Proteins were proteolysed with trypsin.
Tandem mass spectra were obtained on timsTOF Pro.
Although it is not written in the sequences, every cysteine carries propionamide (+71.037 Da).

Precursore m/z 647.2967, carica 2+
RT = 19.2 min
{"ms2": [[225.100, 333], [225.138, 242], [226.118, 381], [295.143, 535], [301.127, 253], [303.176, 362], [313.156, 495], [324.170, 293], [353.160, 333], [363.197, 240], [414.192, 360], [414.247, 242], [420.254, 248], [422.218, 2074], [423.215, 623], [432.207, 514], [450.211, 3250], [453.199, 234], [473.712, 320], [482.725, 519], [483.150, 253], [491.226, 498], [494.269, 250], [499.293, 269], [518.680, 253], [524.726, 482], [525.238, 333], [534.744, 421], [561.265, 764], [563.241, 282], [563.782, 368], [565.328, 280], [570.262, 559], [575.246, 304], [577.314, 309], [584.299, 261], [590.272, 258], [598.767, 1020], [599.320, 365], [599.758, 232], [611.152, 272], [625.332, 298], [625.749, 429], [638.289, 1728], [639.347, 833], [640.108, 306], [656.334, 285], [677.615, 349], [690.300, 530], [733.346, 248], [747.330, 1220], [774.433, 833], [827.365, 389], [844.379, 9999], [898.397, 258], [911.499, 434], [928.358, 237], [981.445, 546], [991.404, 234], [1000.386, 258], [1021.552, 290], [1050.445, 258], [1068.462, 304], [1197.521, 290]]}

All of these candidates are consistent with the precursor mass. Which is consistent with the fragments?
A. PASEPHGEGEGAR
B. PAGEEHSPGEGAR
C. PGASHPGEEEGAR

Result: C, PGASHPGEEEGAR. Ion types: b and y; matched: 5 for A, 8 for B and 16 for C.

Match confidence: 99%
Labelled peaks: y3 303.176 | y5 561.265 | y6 690.300 | y7 747.330 | y8 844.379 | y9 981.445 | y9²⁺ 491.226 | y10 1068.462 | y10²⁺ 534.744 | y11²⁺ 570.262 | y12²⁺ 598.767 | b3 226.118 | b4 313.156 | b5 450.211 | b10 991.404 | b11²⁺ 524.726 | y8-NH3 827.365 | y10-H2O 1050.445 | b4-H2O 295.143 | b5-H2O 432.207 | a5 422.218 | parent-H2O²⁺ 638.289 | int SH 225.100 | int GASH 353.160